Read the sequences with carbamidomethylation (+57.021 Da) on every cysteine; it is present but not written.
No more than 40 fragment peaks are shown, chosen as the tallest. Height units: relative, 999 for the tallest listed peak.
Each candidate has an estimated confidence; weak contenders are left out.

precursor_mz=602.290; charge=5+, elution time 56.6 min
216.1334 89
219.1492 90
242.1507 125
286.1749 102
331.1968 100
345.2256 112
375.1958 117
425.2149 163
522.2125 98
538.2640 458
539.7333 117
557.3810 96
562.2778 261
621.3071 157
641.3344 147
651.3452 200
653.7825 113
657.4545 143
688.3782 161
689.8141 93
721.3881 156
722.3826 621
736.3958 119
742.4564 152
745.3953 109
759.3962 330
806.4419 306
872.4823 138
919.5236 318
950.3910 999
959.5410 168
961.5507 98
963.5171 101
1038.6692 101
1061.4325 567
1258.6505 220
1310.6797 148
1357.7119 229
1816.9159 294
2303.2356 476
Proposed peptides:
- NAADGLKGRVFEVCLADLQGSEDHSYR (confidence 0.90)
Modified residues: only the fixed ones
Calculated mass: 3006.4254 Da
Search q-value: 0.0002
Protein: Small ribosomal subunit protein eS1 (RPS1, P40910)
Observed mass: 3006.414 Da
Order not shown by the fragments: N1-E12, C14-A16, G20-D23, S25-R27
Peak annotations:
425.2149 y3
562.2778 y4
950.3910 y8
539.7333 y9 2+
653.7825 y11 2+
1258.6505 b12
1357.7119 b13
1816.9159 b17
1061.4325 y9-NH3
621.3071 b12-NH3 2+

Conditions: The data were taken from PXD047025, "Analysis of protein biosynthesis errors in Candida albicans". Source species: Candida albicans. Glass-bead lysis, then 12% SDS-PAGE with 8 gel fractions per lane and in-gel tryptic digestion. C18 nanoLC with a 92 min gradient on a Q Exactive, DDA top-10 HCD. Reinjections used exclusion lists of the most abundant peptides. Recorded for this sample: strain: T0; genotype: wild type; material: cells; medium: YPD; time: exponential phase (OD 1.0-1.5). Enzymatic digestion was performed using trypsin. Instrument = Q Exactive.